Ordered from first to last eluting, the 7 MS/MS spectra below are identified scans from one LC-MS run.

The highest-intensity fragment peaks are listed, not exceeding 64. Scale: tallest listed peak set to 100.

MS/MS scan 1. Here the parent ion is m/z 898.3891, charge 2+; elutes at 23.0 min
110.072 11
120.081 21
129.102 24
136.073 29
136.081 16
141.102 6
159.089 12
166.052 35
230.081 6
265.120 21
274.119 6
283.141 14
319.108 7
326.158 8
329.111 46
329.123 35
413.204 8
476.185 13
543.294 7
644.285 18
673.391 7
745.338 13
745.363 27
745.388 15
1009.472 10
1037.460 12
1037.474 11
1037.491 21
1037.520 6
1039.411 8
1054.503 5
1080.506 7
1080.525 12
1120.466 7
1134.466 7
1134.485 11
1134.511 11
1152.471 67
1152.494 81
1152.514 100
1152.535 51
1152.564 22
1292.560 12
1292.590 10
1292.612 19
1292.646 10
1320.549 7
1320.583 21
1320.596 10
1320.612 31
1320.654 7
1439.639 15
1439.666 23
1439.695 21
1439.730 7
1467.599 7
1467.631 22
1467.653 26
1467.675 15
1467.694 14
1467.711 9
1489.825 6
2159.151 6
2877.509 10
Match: ISWRSDYEDPAFYM[Oxidation]
Assignment confidence: firm
PTMs: oxidation on M14
Bonds covered: 7 of 13
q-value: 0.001
What each peak is:
110.072 11 unassigned
120.081 21 imm F
129.102 24 unassigned
136.073 29 imm Y
136.081 16 unassigned
141.102 6 unassigned
159.089 12 imm W
166.052 35 y1
230.081 6 unassigned
265.120 21 y2-64
274.119 6 unassigned
283.141 14 unassigned
319.108 7 unassigned
326.158 8 unassigned
329.111 46 y2
329.123 35 unassigned
413.204 8 unassigned
476.185 13 y3
543.294 7 b4
644.285 18 y5
673.391 7 unassigned
745.338 13 unassigned
745.363 27 b6
745.388 15 unassigned
1009.472 10 a8
1037.460 12 unassigned
1037.474 11 b8
1037.491 21 unassigned
1037.520 6 unassigned
1039.411 8 unassigned
1054.503 5 unassigned
1080.506 7 unassigned
1080.525 12 unassigned
1120.466 7 unassigned
1134.466 7 unassigned
1134.485 11 b9-18
1134.511 11 unassigned
1152.471 67 unassigned
1152.494 81 b9
1152.514 100 unassigned
1152.535 51 unassigned
1152.564 22 unassigned
1292.560 12 unassigned
1292.590 10 a11
1292.612 19 unassigned
1292.646 10 unassigned
1320.549 7 unassigned
1320.583 21 b11
1320.596 10 unassigned
1320.612 31 unassigned
1320.654 7 unassigned
1439.639 15 unassigned
1439.666 23 a12
1439.695 21 unassigned
1439.730 7 unassigned
1467.599 7 unassigned
1467.631 22 unassigned
1467.653 26 b12
1467.675 15 unassigned
1467.694 14 unassigned
1467.711 9 unassigned
1489.825 6 unassigned
2159.151 6 unassigned
2877.509 10 unassigned

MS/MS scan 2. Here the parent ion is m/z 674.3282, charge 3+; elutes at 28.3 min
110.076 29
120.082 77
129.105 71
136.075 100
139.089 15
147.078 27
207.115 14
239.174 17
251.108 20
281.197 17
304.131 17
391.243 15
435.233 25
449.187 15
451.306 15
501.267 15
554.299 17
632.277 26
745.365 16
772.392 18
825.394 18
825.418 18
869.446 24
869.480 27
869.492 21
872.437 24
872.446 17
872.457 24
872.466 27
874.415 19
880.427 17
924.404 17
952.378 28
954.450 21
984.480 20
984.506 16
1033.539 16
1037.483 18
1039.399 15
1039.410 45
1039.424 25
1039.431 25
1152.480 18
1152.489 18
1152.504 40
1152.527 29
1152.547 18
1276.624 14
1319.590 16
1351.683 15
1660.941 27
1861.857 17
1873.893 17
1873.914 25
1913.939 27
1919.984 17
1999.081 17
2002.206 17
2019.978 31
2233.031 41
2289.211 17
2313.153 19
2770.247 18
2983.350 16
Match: ISWRSDYEDPAFYMLK
Assignment confidence: good
PTMs: none
Bonds covered: 7 of 15
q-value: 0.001
What each peak is:
110.076 29 unassigned
120.082 77 imm F
129.105 71 y1-18
136.075 100 imm Y
139.089 15 unassigned
147.078 27 unassigned
207.115 14 unassigned
239.174 17 unassigned
251.108 20 unassigned
281.197 17 unassigned
304.131 17 unassigned
391.243 15 y3
435.233 25 y7(2+)
449.187 15 unassigned
451.306 15 unassigned
501.267 15 unassigned
554.299 17 y4
632.277 26 unassigned
745.365 16 b6
772.392 18 y6
825.394 18 unassigned
825.418 18 unassigned
869.446 24 y7
869.480 27 unassigned
869.492 21 unassigned
872.437 24 unassigned
872.446 17 unassigned
872.457 24 unassigned
872.466 27 unassigned
874.415 19 unassigned
880.427 17 unassigned
924.404 17 unassigned
952.378 28 unassigned
954.450 21 y15(2+)
984.480 20 y8
984.506 16 unassigned
1033.539 16 unassigned
1037.483 18 b8
1039.399 15 unassigned
1039.410 45 unassigned
1039.424 25 unassigned
1039.431 25 unassigned
1152.480 18 unassigned
1152.489 18 b9
1152.504 40 unassigned
1152.527 29 unassigned
1152.547 18 unassigned
1276.624 14 y10
1319.590 16 unassigned
1351.683 15 unassigned
1660.941 27 unassigned
1861.857 17 unassigned
1873.893 17 unassigned
1873.914 25 unassigned
1913.939 27 unassigned
1919.984 17 unassigned
1999.081 17 unassigned
2002.206 17 unassigned
2019.978 31 unassigned
2233.031 41 unassigned
2289.211 17 unassigned
2313.153 19 unassigned
2770.247 18 unassigned
2983.350 16 unassigned

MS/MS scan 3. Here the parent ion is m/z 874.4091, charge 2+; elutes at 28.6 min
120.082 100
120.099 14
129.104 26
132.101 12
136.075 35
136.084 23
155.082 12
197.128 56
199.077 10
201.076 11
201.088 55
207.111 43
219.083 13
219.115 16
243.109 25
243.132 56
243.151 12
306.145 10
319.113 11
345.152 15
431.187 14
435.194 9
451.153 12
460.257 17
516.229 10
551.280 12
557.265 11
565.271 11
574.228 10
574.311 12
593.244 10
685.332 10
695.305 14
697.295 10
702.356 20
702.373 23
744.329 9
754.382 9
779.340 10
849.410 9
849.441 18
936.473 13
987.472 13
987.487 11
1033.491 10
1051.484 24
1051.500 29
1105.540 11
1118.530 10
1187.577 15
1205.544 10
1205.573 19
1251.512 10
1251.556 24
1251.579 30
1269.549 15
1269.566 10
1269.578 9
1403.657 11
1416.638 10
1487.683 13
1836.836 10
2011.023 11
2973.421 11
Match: KM[Oxidation]ALNQFSDMSFAEI
Assignment confidence: firm
PTMs: oxidation on M2
Bonds covered: 10 of 14
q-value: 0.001
What each peak is:
120.082 100 imm F
120.099 14 unassigned
129.104 26 unassigned
132.101 12 y1
136.075 35 unassigned
136.084 23 unassigned
155.082 12 unassigned
197.128 56 unassigned
199.077 10 unassigned
201.076 11 unassigned
201.088 55 unassigned
207.111 43 unassigned
219.083 13 unassigned
219.115 16 unassigned
243.109 25 unassigned
243.132 56 y2-18
243.151 12 unassigned
306.145 10 int SFA
319.113 11 unassigned
345.152 15 unassigned
431.187 14 unassigned
435.194 9 int SFAE
451.153 12 unassigned
460.257 17 b4
516.229 10 unassigned
551.280 12 unassigned
557.265 11 b5-17
565.271 11 unassigned
574.228 10 unassigned
574.311 12 b5
593.244 10 unassigned
685.332 10 b6-17
695.305 14 unassigned
697.295 10 y6
702.356 20 b6
702.373 23 unassigned
744.329 9 b13(2+)
754.382 9 unassigned
779.340 10 unassigned
849.410 9 unassigned
849.441 18 b7
936.473 13 b8
987.472 13 unassigned
987.487 11 b9-64
1033.491 10 b9-18
1051.484 24 b9
1051.500 29 unassigned
1105.540 11 unassigned
1118.530 10 b10-64
1187.577 15 unassigned
1205.544 10 unassigned
1205.573 19 b11-64
1251.512 10 unassigned
1251.556 24 b11-18
1251.579 30 unassigned
1269.549 15 unassigned
1269.566 10 b11
1269.578 9 unassigned
1403.657 11 unassigned
1416.638 10 b12
1487.683 13 b13
1836.836 10 unassigned
2011.023 11 unassigned
2973.421 11 unassigned

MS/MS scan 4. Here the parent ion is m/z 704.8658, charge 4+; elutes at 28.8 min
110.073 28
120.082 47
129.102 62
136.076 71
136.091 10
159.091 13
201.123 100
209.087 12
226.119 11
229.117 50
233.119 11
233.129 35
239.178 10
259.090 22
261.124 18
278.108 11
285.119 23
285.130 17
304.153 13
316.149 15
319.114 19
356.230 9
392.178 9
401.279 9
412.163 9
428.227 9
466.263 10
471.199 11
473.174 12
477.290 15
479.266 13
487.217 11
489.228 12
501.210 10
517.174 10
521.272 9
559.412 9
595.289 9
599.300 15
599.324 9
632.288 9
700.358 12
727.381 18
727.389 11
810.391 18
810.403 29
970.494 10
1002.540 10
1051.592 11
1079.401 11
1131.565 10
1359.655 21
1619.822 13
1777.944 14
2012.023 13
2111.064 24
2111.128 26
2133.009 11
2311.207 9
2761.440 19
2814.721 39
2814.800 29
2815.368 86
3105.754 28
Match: DLEEVKQKVQPYLDEFQKKWHE
Assignment confidence: firm
PTMs: none
Bonds covered: 12 of 21
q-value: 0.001
What each peak is:
110.073 28 imm H
120.082 47 imm F
129.102 62 unassigned
136.076 71 imm Y
136.091 10 unassigned
159.091 13 imm W
201.123 100 a2
209.087 12 unassigned
226.119 11 unassigned
229.117 50 b2
233.119 11 unassigned
233.129 35 unassigned
239.178 10 unassigned
259.090 22 unassigned
261.124 18 unassigned
278.108 11 unassigned
285.119 23 y2
285.130 17 unassigned
304.153 13 unassigned
316.149 15 unassigned
319.114 19 unassigned
356.230 9 int VKQ
392.178 9 int YLD
401.279 9 unassigned
412.163 9 unassigned
428.227 9 y6(2+)
466.263 10 unassigned
471.199 11 y3
473.174 12 unassigned
477.290 15 unassigned
479.266 13 unassigned
487.217 11 b4
489.228 12 int PYLD
501.210 10 unassigned
517.174 10 unassigned
521.272 9 unassigned
559.412 9 unassigned
595.289 9 unassigned
599.300 15 y4
599.324 9 b10(2+)
632.288 9 unassigned
700.358 12 precursor-18(4+)
727.381 18 unassigned
727.389 11 y5
810.391 18 y12(2+)
810.403 29 unassigned
970.494 10 b8
1002.540 10 y7
1051.592 11 b9-18
1079.401 11 unassigned
1131.565 10 y8
1359.655 21 y10
1619.822 13 y12
1777.944 14 unassigned
2012.023 13 unassigned
2111.064 24 unassigned
2111.128 26 unassigned
2133.009 11 unassigned
2311.207 9 unassigned
2761.440 19 unassigned
2814.721 39 unassigned
2814.800 29 unassigned
2815.368 86 unassigned
3105.754 28 unassigned

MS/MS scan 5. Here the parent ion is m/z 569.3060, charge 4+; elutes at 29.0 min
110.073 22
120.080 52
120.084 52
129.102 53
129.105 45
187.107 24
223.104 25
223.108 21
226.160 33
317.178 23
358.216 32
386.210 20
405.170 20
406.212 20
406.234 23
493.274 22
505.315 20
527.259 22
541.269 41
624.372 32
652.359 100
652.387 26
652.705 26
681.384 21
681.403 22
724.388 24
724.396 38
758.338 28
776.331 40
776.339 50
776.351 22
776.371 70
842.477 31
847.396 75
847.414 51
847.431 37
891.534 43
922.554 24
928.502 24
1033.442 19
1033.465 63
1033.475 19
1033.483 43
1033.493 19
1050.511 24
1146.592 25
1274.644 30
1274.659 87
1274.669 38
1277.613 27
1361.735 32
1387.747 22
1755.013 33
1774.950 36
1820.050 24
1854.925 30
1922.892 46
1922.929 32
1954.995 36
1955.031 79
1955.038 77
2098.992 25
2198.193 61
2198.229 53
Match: KQEFQDAWKLPKIAVDGPFG
Assignment confidence: good
PTMs: none
Bonds covered: 8 of 19
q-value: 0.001
What each peak is:
110.073 22 unassigned
120.080 52 b2-18(2+)
120.084 52 unassigned
129.102 53 unassigned
129.105 45 unassigned
187.107 24 unassigned
223.104 25 unassigned
223.108 21 y2
226.160 33 unassigned
317.178 23 unassigned
358.216 32 a3
386.210 20 b3
405.170 20 unassigned
406.212 20 unassigned
406.234 23 unassigned
493.274 22 unassigned
505.315 20 unassigned
527.259 22 unassigned
541.269 41 unassigned
624.372 32 int PKIAVD
652.359 100 b17(3+)
652.387 26 unassigned
652.705 26 unassigned
681.384 21 unassigned
681.403 22 unassigned
724.388 24 unassigned
724.396 38 unassigned
758.338 28 b6-18
776.331 40 unassigned
776.339 50 unassigned
776.351 22 b6
776.371 70 unassigned
842.477 31 b14(2+)
847.396 75 b7
847.414 51 unassigned
847.431 37 unassigned
891.534 43 unassigned
922.554 24 unassigned
928.502 24 unassigned
1033.442 19 unassigned
1033.465 63 unassigned
1033.475 19 b8
1033.483 43 unassigned
1033.493 19 unassigned
1050.511 24 unassigned
1146.592 25 unassigned
1274.644 30 unassigned
1274.659 87 b10
1274.669 38 unassigned
1277.613 27 unassigned
1361.735 32 unassigned
1387.747 22 unassigned
1755.013 33 unassigned
1774.950 36 unassigned
1820.050 24 unassigned
1854.925 30 unassigned
1922.892 46 unassigned
1922.929 32 unassigned
1954.995 36 unassigned
1955.031 79 unassigned
1955.038 77 b17
2098.992 25 unassigned
2198.193 61 unassigned
2198.229 53 unassigned

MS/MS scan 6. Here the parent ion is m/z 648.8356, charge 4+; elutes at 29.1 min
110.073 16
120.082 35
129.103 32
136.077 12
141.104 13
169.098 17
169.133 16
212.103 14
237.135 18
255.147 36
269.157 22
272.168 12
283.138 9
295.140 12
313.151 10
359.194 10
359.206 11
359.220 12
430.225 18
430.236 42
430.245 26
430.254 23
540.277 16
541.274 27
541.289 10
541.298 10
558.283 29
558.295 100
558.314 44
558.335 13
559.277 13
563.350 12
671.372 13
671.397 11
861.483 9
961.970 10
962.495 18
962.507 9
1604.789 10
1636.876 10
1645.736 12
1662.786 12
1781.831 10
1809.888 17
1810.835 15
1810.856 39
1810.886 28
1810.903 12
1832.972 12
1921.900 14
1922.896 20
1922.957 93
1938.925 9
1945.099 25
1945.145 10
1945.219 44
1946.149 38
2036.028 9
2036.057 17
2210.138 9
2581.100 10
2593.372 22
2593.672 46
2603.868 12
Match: APNTFKTLDSWRDEFLIQASPR
Assignment confidence: good
PTMs: none
Bonds covered: 9 of 21
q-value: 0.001
What each peak is:
110.073 16 unassigned
120.082 35 imm F
129.103 32 unassigned
136.077 12 unassigned
141.104 13 a2
169.098 17 b2
169.133 16 unassigned
212.103 14 unassigned
237.135 18 unassigned
255.147 36 a3
269.157 22 unassigned
272.168 12 y2
283.138 9 b3
295.140 12 int PNT-18
313.151 10 int PNT
359.194 10 unassigned
359.206 11 y3
359.220 12 unassigned
430.225 18 unassigned
430.236 42 unassigned
430.245 26 y4
430.254 23 unassigned
540.277 16 y5-18
541.274 27 y5-17
541.289 10 y5-18+i
541.298 10 unassigned
558.283 29 unassigned
558.295 100 y5
558.314 44 unassigned
558.335 13 unassigned
559.277 13 unassigned
563.350 12 unassigned
671.372 13 y6
671.397 11 unassigned
861.483 9 unassigned
961.970 10 unassigned
962.495 18 unassigned
962.507 9 unassigned
1604.789 10 y13
1636.876 10 unassigned
1645.736 12 unassigned
1662.786 12 unassigned
1781.831 10 unassigned
1809.888 17 unassigned
1810.835 15 unassigned
1810.856 39 unassigned
1810.886 28 unassigned
1810.903 12 unassigned
1832.972 12 y15
1921.900 14 b16
1922.896 20 b16+i
1922.957 93 unassigned
1938.925 9 unassigned
1945.099 25 unassigned
1945.145 10 unassigned
1945.219 44 unassigned
1946.149 38 unassigned
2036.028 9 unassigned
2036.057 17 unassigned
2210.138 9 unassigned
2581.100 10 unassigned
2593.372 22 unassigned
2593.672 46 unassigned
2603.868 12 unassigned

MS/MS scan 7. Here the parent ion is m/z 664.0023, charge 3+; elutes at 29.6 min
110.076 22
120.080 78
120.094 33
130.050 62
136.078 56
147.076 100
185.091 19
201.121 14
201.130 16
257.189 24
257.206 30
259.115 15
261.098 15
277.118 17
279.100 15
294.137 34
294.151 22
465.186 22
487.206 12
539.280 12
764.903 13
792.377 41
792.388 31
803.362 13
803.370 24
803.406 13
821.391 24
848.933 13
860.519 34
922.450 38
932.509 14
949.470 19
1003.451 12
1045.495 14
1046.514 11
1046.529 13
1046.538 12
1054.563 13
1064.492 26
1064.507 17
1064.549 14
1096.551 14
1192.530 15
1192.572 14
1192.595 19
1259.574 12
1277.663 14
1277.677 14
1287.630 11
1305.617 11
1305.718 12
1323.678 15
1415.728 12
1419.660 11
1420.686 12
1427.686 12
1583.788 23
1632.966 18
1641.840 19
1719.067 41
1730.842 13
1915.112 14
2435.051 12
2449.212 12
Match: EMLSRGFKDQIYDIFQ
Assignment confidence: firm
PTMs: none
Bonds covered: 9 of 15
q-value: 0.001
What each peak is:
110.076 22 unassigned
120.080 78 imm F
120.094 33 unassigned
130.050 62 y1-17
136.078 56 imm Y
147.076 100 y1
185.091 19 unassigned
201.121 14 int LS
201.130 16 unassigned
257.189 24 unassigned
257.206 30 unassigned
259.115 15 unassigned
261.098 15 b2
277.118 17 y2-17
279.100 15 int YD
294.137 34 unassigned
294.151 22 y2
465.186 22 unassigned
487.206 12 unassigned
539.280 12 unassigned
764.903 13 unassigned
792.377 41 b13(2+)
792.388 31 unassigned
803.362 13 unassigned
803.370 24 b7-18
803.406 13 unassigned
821.391 24 b7
848.933 13 b14(2+)
860.519 34 unassigned
922.450 38 b15(2+)
932.509 14 unassigned
949.470 19 b8
1003.451 12 unassigned
1045.495 14 unassigned
1046.514 11 b9-18
1046.529 13 unassigned
1046.538 12 unassigned
1054.563 13 unassigned
1064.492 26 unassigned
1064.507 17 b9
1064.549 14 unassigned
1096.551 14 unassigned
1192.530 15 unassigned
1192.572 14 b10
1192.595 19 unassigned
1259.574 12 unassigned
1277.663 14 a11
1277.677 14 unassigned
1287.630 11 b11-18
1305.617 11 b11
1305.718 12 unassigned
1323.678 15 unassigned
1415.728 12 unassigned
1419.660 11 unassigned
1420.686 12 unassigned
1427.686 12 unassigned
1583.788 23 b13
1632.966 18 unassigned
1641.840 19 unassigned
1719.067 41 unassigned
1730.842 13 unassigned
1915.112 14 unassigned
2435.051 12 unassigned
2449.212 12 unassigned

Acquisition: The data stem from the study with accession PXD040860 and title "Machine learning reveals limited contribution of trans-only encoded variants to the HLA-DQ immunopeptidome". The sample material stems from Homo sapiens. Recorded for this sample: run type: fraction series; strain: IHW09004; material: HLA-homozygous B lymphoblastoid cells; medium: RPMI with 15% fetal bovine serum and sodium pyruvate; extract: HLA-DQ-bound peptides (SPVL3 antibody affinity eluate); fraction: RP-HPLC fraction 25. There was no protease digestion in this experiment. Which instrument? TripleTOF 5600.